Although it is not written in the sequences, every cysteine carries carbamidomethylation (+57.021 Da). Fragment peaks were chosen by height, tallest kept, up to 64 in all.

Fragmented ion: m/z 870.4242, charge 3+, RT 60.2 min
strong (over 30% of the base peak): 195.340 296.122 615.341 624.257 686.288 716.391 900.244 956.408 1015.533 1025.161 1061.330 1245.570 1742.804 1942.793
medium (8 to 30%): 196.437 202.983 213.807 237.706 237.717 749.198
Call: EVEEHPISSVSSPSEGEITPNSGLK
How sure: 60%
Observed mass: 2608.251 Da
Fragment annotation: y6 at 615.341, b5 at 624.257, y7 at 716.391, y10 at 1015.533

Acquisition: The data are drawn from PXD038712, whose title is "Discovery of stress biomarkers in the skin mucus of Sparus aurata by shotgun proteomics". In terms of species, the sample is from Sparus aurata. The protease used was trypsin. The mass spectrometer used for acquisition was Q Exactive.